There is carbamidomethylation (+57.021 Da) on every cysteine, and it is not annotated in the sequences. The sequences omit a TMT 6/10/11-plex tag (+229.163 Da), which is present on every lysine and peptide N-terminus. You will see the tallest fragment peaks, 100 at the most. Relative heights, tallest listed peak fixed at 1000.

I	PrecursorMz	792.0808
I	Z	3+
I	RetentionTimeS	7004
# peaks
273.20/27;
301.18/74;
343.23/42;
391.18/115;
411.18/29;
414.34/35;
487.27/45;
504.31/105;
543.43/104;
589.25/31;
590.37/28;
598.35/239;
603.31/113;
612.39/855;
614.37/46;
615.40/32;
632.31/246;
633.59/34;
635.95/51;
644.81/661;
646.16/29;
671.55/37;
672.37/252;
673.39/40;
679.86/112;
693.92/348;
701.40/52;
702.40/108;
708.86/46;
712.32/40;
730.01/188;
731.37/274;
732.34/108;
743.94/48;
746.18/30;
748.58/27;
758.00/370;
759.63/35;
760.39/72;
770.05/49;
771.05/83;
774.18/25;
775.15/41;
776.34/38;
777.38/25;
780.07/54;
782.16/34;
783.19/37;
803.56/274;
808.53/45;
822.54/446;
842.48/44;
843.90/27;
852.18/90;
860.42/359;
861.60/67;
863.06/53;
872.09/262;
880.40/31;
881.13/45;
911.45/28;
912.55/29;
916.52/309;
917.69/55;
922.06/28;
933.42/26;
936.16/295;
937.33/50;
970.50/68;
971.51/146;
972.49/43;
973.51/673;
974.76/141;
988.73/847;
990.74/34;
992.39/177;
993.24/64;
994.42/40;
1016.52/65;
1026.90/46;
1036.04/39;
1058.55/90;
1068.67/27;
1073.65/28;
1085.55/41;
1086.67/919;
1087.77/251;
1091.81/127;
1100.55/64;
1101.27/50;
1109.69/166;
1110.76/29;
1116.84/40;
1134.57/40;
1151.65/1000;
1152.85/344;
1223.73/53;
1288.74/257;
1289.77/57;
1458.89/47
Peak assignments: 391.18 [y3 +SER]; 504.31 [y4 +I]; 632.31 [y5 +Q]; 731.37 [y6 +V]; 860.42 [y7 +E]; 1151.65 [y9 +YQ]; 1288.74 [y10 +H]; 644.81 [y10(2+)]; 701.40 [y11(2+) +L]; 1458.89 [y12 +G]; 730.01 [y12(2+)]; 852.18 [y14(2+) +ML]; 1016.52 [y17(2+) +AEE]; 343.23 [b1 +L]; 414.34 [b2 +A]; 543.43 [b3 +E]; 672.37 [b4 +E]; 803.56 [b5 +M]; 973.51 [b7 +LG]; 1086.67 [b8 +L]; 1223.73 [b9 +H]; 612.39 [b9(2+)]; 693.92 [b10(2+) +Y]; 758.00 [b11(2+) +Q]; 822.54 [b12(2+) +E]; 872.09 [b13(2+) +V]; 936.16 [b14(2+) +Q]; 992.39 [b15(2+) +I]; 1036.04 [b16(2+) +S]; 1100.55 [b17(2+) +E]; 614.37 [y5-H2O]; 842.48 [y7-H2O]; 970.50 [y8-H2O]; 971.51 [y8-NH3]; 1134.57 [y9-NH3]; 1068.67 [b8-H2O]; 603.31 [b9-H2O(2+)]; 1091.81 [b17-H2O(2+)]; 1058.55 [a8]; 916.52 [b6 or y15(2+)]; 673.39 [b4 isotope]; 732.34 [y6 isotope]; 861.60 [y7 isotope]; 972.49 [y8-NH3 isotope]; 1087.77 [b8 isotope]; 1152.85 [y9 isotope]; 1289.77 [y10 isotope]
Interpretation: LAEEMLGLHYQEVQISER (prob. 99%)
Formula: C101[13C]4H169N26[15N]O33S | Explained intensity: 75% | Bond coverage: 17 of 17 | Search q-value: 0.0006 | Protein: Alpha-actinin A (PAPYR_10900, A0ABQ8U4V7) | Species: Paratrimastix pyriformis | Order not fixed by the main ion series: none

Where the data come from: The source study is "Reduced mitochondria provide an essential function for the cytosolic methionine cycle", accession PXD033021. Material from Paratrimastix pyriformis was analysed. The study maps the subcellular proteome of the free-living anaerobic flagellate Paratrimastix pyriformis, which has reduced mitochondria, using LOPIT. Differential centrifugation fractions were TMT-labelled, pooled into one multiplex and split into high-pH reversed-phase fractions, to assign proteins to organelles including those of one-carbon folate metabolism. Sample details: material: cells; tmt channels: differential centrifugation subcellular fractions (LOPIT). The proteins were cleaved with trypsin. MS/MS on Orbitrap Fusion, fragmentation by CID. Fragment tolerance: 0.5 m/z.